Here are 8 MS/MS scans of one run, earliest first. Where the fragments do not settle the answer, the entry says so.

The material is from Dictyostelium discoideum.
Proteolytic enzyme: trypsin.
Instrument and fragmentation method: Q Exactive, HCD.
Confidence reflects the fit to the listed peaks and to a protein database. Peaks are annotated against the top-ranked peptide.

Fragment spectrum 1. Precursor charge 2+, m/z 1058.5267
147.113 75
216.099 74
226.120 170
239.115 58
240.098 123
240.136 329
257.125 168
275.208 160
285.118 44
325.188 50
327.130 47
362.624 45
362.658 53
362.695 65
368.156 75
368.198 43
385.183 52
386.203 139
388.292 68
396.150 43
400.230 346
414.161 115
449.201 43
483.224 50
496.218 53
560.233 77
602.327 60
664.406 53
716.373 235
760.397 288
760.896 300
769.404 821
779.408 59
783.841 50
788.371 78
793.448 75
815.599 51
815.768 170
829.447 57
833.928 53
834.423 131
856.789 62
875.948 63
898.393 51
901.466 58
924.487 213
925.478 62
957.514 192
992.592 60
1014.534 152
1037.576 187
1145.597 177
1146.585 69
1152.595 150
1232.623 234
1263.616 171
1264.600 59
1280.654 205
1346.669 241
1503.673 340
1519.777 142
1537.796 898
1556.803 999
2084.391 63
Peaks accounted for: 400.230: y(3), 602.327: y(5), 716.373: y(6), 829.447: y(7), 957.514: y(9), 1145.597: y(11), 1232.623: y(12), 1346.669: y(13), 1556.803: y(15), 560.233: b(5), 833.928: y(16)-H2O++, 834.423: y(16)-NH3++, 414.161: b(4)-H2O, 325.188: int PLN
Match: ESSQQPLNSSTGAINTTPQR (good, 90%)
Chemical formula: C85H142N28O35
Measured neutral mass: 2115.039 Da
Order taken from the database: E1-Q5, P6-L7, S10-T11, G12-A13, P18-R20

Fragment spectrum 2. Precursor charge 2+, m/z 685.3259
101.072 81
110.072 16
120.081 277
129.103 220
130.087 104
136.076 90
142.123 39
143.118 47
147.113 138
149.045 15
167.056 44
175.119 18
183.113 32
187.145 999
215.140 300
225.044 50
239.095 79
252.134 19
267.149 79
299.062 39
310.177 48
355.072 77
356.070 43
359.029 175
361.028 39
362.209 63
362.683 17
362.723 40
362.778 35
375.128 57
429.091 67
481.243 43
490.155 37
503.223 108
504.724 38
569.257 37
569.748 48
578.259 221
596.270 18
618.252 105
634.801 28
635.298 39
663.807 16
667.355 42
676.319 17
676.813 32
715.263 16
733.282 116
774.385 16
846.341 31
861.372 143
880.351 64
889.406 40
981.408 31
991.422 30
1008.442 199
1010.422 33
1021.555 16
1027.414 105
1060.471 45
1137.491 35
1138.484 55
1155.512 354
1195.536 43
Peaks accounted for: 147.113: y(1), 310.177: y(2), 481.243: y(4), 596.270: y(5), 733.282: y(6), 861.372: y(7), 1008.442: y(8), 504.724: y(8)++, 1155.512: y(9), 578.259: y(9)++, 634.801: y(10)++, 215.140: b(2), 362.209: b(3), 774.385: b(6), 889.406: b(7), 1060.471: b(9), 129.103: y(1)-H2O, 130.087: y(1)-NH3, 715.263: y(6)-H2O, 991.422: y(8)-NH3, 1138.484: y(9)-NH3, 569.257: y(9)-H2O++, 569.748: y(9)-NH3++, 187.145: a(2), 676.319: prec-H2O++, 676.813: prec-NH3++, 120.081: imm(F), 136.076: imm(Y), 635.298: y(10)++ isotope
Match: TIFFKDDGNYK + a sodium ion in place of a proton (+21.982 Da) (site open) (good, 90%)
Measured neutral mass: 1368.637 Da

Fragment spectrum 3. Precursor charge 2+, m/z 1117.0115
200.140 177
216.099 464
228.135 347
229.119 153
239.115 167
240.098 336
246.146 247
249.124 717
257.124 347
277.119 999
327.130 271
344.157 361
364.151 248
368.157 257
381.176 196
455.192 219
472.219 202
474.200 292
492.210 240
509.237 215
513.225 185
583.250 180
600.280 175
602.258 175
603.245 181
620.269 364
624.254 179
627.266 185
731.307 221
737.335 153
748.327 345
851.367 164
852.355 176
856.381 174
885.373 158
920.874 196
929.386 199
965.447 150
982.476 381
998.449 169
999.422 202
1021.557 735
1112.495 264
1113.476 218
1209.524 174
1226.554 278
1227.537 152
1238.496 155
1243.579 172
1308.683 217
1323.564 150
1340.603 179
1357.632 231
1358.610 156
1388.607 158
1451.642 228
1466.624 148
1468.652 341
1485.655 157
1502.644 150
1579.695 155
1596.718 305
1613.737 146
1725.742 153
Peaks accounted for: 246.146: y(2), 982.476: y(9), 1243.579: y(11), 1357.632: y(12), 1613.737: y(14), 277.119: b(2), 364.151: b(3), 492.210: b(4), 620.269: b(5), 748.327: b(6), 1388.607: b(11), 1502.644: b(12), 228.135: y(2)-H2O, 229.119: y(2)-NH3, 965.447: y(9)-NH3, 1226.554: y(11)-NH3, 1340.603: y(12)-NH3, 1468.652: y(13)-NH3, 1596.718: y(14)-NH3, 474.200: b(4)-H2O, 602.258: b(5)-H2O, 603.245: b(5)-NH3, 731.307: b(6)-NH3, 929.386: b(16)-NH3++, 249.124: a(2), 216.099: int SQ, 257.124: int QQ, 344.157: int SQQ, 472.219: int SQQQ, 513.225: int NNFH
Match: FESQQQQNNFHNNGSNINL (firm, 99%)
Chemical formula: C93H137N31O34
Measured neutral mass: 2232.008 Da
Order taken from the database: F1-E2, N9-F10, N13-I17, N18-L19

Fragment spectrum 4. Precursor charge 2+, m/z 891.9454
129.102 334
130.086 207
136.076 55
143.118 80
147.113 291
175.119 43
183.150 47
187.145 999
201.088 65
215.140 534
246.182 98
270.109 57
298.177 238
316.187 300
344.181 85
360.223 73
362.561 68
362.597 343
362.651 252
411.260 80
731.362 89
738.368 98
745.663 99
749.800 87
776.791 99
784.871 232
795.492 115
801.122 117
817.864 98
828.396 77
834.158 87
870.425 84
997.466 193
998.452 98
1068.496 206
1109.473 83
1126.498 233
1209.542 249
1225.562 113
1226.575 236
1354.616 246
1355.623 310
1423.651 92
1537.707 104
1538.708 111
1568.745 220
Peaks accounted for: 147.113: y(1), 246.182: y(2), 360.223: y(3), 738.368: y(6), 997.466: y(9), 1126.498: y(10), 1225.562: y(11), 1354.616: y(12), 1568.745: y(14), 784.871: y(14)++, 215.140: b(2), 316.187: b(3), 1423.651: b(13), 1537.707: b(14), 129.102: y(1)-H2O, 130.086: y(1)-NH3, 1109.473: y(10)-NH3, 298.177: b(3)-H2O, 411.260: b(4)-H2O, 187.145: a(2), 344.181: int TLE, 1355.623: y(12) isotope, 1538.708: b(14) isotope
Match: TITLEVEGSDNIENVK + a sodium ion in place of a proton (+21.982 Da) (site open) (good, 90%)
Measured neutral mass: 1781.876 Da

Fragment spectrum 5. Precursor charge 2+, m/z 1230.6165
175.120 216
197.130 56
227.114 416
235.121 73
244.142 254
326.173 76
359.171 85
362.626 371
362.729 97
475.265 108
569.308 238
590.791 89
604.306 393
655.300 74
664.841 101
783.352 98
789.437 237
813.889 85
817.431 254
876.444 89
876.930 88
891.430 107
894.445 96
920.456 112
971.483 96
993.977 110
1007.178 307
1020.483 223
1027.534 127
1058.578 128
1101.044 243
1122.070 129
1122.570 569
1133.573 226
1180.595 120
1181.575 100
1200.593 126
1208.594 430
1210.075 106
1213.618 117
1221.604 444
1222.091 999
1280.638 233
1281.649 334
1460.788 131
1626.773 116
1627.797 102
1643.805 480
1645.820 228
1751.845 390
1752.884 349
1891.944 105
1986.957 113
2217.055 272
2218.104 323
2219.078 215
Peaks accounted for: 175.120: y(1), 475.265: y(4), 604.306: y(5), 1020.483: y(8), 1133.573: y(9), 1280.638: y(10), 1643.805: y(13), 1891.944: y(15), 2217.055: y(18), 244.142: b(2), 569.308: b(5), 817.431: b(7), 1180.595: b(10), 590.791: b(10)++, 359.171: y(3)-NH3, 1626.773: y(13)-NH3, 813.889: y(13)-NH3++, 227.114: b(2)-NH3, 920.456: b(15)-NH3++, 1221.604: prec-H2O++, 1222.091: prec-NH3++, 197.130: int PV, 235.121: int PH, 326.173: int PVE, 1281.649: y(10) isotope
Match: SRPVETFPHEFLWTEEVNSR (good, 90%)
Chemical formula: C111H162N30O34
Measured neutral mass: 2459.218 Da
Order taken from the database: S1-R2, P3-E5, T6-F7, P8-E10, W13-E15, V17-S19

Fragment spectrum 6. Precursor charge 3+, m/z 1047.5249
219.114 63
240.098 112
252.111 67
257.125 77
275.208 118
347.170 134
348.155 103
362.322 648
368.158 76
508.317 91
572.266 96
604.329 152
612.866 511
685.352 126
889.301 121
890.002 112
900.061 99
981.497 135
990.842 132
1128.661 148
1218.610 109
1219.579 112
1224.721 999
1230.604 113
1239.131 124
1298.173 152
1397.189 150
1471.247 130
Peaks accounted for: 604.329: y(5), 1224.721: y(11), 612.866: y(11)++, 572.266: b(5), 685.352: b(6), 1219.579: y(21)-NH3++
Match: IETNNITQDDEEEQQQPPSILIVQTEK as its M+1 isotope (tentative, 60%)
Measured neutral mass: 3139.553 Da (M+1 peak)

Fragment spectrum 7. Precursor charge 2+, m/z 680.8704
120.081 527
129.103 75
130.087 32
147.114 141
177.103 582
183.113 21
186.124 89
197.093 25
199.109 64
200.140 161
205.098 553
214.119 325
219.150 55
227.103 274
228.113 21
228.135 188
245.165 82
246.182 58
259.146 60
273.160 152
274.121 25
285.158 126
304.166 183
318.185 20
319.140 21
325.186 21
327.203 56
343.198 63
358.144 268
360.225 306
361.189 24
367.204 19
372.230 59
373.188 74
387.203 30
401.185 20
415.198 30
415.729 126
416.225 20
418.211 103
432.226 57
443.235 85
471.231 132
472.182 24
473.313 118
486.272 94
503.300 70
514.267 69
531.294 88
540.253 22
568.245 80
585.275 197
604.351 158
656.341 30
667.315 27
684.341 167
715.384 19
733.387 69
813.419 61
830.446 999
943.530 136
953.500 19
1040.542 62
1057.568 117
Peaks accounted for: 147.114: y(1), 246.182: y(2), 360.225: y(3), 473.313: y(4), 604.351: y(5), 733.387: y(6), 367.204: y(6)++, 830.446: y(7), 415.729: y(7)++, 943.530: y(8), 1057.568: y(9), 205.098: b(2), 304.166: b(3), 418.211: b(4), 531.294: b(5), 129.103: y(1)-H2O, 130.087: y(1)-NH3, 343.198: y(3)-NH3, 715.384: y(6)-H2O, 813.419: y(7)-NH3, 1040.542: y(9)-NH3, 401.185: b(4)-NH3, 514.267: b(5)-NH3, 177.103: a(2), 503.300: a(5), 186.124: int VN-CO, 199.109: int PE-CO, 200.140: int NL-CO, 214.119: int VN, 227.103: int PE, 228.135: int NL, 325.186: int NLP, 327.203: int VNL, 358.144: int PEM, 361.189: int FVN, 471.231: int LPEM, 585.275: int PEMIN, 684.341: int PEMINV, 120.081: imm(F)
Match: GFVNLPEMINVK (firm, 99%)
Chemical formula: C62H101N15O17S
Measured neutral mass: 1359.726 Da
Order taken from the database: G1-F2

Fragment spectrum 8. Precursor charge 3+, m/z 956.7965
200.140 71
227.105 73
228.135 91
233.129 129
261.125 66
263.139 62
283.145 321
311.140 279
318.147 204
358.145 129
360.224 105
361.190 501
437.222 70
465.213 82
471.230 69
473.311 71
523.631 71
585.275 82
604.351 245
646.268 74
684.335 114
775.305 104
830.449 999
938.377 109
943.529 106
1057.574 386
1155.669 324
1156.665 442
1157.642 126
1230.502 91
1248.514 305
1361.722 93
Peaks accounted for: 360.224: y(3), 473.311: y(4), 604.351: y(5), 830.449: y(7), 943.529: y(8), 1057.574: y(9), 311.140: b(2), 1248.514: b(10), 1230.502: b(10)-H2O, 283.145: a(2), 200.140: int NL-CO, 227.105: int EP, 228.135: int NL, 233.129: int PY-CO, 261.125: int PY, 318.147: int PYG, 358.145: int PEM, 361.190: int FVN, 465.213: int PYGF, 471.230: int LPEM, 585.275: int PEMIN
Match: FYYEKEGDSEPYGFVNLPEMINVK (good, 90%)
Chemical formula: C133H190N28O41S
Measured neutral mass: 2867.368 Da
Order taken from the database: F1-Y2, Y3-E10, P11-V15, P18-E19, N22-K24